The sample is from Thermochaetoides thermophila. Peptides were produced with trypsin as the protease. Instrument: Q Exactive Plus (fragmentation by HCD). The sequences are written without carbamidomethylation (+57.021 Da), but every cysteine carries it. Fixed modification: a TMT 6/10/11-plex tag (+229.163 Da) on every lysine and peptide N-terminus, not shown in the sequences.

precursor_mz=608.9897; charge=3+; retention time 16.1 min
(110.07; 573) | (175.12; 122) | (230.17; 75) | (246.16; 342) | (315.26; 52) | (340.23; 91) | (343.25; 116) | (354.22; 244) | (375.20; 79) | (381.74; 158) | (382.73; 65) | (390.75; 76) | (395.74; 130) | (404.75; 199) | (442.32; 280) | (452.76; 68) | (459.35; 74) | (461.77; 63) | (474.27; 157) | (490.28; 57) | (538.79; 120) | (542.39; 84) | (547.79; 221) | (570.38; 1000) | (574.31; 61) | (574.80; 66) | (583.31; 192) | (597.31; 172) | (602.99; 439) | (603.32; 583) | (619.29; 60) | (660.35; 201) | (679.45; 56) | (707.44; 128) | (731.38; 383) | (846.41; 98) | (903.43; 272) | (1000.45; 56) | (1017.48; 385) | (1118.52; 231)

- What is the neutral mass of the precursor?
  With 1.00728 as the proton mass, (m/z − 1.00728) × 3 = 1823.947 Da.

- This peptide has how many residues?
  Length: 14 residues.

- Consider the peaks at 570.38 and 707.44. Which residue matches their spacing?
  A gap of 137.06 fits histidine (H), residue mass 137.06.

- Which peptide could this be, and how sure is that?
  IVQHTNGDAWVEAR (prob. 99%)

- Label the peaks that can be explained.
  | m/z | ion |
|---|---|
| 570.38 | b3 |
| 603.32 | p-NH3^3 |
| 110.07 | imm(H) |
| 602.99 | p-H2O^3 |
| 1017.48 | y9 |
| 731.38 | y6 |
| 246.16 | y2 |
| 442.32 | b2 |
| 903.43 | y8 |
| 354.22 | b4^2 |
| 1118.52 | y10 |
| 547.79 | b8^2 |
| 660.35 | y5 |
| 404.75 | b5^2 |
| 583.31 | b9^2 |
| 474.27 | y4 |
| 395.74 | b5-H2O^2 |
| 707.44 | b4 |
| 175.12 | y1 |
| 538.79 | b8-H2O^2 |
| 343.25 | b1 |
| 846.41 | y7 |
| 542.39 | a3 |
| 375.20 | y3 |
| 230.17 | tag ion |
| 452.76 | b6-H2O^2 |
| 574.80 | b9-NH3^2 |
| 461.77 | b6^2 |
| 574.31 | b9-H2O^2 |
| 619.29 | y11-H2O^2 |
| 490.28 | b7^2 |
| 1000.45 | y9-NH3 |
| 679.45 | a4 |
| 315.26 | a1 |

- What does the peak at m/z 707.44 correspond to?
  The signal at m/z 707.44 corresponds to b4, namely the first 4 residues (IVQH), charge 1+.